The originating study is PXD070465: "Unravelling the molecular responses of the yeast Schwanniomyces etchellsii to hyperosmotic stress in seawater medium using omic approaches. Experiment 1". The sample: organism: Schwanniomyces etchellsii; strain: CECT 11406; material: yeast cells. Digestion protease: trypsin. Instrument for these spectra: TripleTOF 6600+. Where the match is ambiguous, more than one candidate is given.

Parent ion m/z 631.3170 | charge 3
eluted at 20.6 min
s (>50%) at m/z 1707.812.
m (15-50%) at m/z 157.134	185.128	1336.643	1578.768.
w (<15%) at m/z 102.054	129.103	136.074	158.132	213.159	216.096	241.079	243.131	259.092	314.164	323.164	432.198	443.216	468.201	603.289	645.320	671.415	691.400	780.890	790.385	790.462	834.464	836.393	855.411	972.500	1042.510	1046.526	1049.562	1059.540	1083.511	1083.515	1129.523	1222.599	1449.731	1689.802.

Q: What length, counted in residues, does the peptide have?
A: It has 16 residues.

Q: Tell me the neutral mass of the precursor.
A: Result 1890.929 Da; calc: (m/z − 1.00728) × 3.

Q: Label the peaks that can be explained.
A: y3 (432.20), y5 (645.32), y5^2+ (323.16), y8 (972.50), y9 (1059.54), y10 (1222.60), y11 (1336.64), y12 (1449.73), y13 (1578.77), y14 (1707.81), b2 (185.13), b4 (443.22), y9-NH3 (1042.51), y10-NH3^2+ (603.29), y13-H2O^2+ (780.89), y14-H2O (1689.80), a2 (157.13), internal-LV (213.16), internal-IE (243.13), internal-EE (259.09), E immonium (102.05), Y immonium (136.07)

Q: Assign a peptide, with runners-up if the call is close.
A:
- AIEELNYSLVDGRPC(+57.02)R: 0.99

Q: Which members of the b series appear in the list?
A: b2 and b4.

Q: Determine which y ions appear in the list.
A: y3, y5, y8, y9, y10, y11, y12, y13 and y14.

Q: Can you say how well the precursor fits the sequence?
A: Theoretical m/z = 631.3159, thus error = +1.8 ppm.

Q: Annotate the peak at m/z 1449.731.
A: Peak at m/z 1449.731, assigned y12: the last 12 residues (LNYSLVDGRPCR), charge 1+.